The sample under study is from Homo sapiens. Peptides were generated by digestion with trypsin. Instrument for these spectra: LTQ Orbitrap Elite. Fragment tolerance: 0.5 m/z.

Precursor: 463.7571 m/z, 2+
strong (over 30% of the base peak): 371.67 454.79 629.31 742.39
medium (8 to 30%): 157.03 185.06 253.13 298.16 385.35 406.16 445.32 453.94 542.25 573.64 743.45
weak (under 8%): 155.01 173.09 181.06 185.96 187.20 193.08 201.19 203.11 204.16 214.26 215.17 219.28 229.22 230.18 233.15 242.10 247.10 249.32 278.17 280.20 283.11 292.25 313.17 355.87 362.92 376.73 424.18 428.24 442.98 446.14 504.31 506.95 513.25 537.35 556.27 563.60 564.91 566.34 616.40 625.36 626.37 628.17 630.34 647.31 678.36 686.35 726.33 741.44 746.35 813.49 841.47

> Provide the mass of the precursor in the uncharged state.
925.500 Da, obtained as 2 × (m/z − 1.00728).

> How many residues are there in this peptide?
It contains 8 residues.

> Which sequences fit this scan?
ALLSDM[Oxidation]VR[Label:13C(6)] (confidence 0.99)

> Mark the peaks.
157.03 (a2) | 181.06 (y1) | 185.06 (b2) | 298.16 (b3) | 371.67 (y6²⁺) | 385.35 (b4) | 428.24 (y7²⁺) | 454.79 (p-H2O²⁺) | 542.25 (y4) | 629.31 (y5) | 630.34 (y5 M+1) | 647.31 (b6) | 742.39 (y6) | 743.45 (y6 M+1) | 746.35 (b7)

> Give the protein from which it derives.
Transcription elongation regulator 1 (TCERG1, O14776), residues 905 to 912.

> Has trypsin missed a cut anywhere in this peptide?
Missed cleavages: none.

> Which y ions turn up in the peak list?
y1, y4, y5, y6 and y7.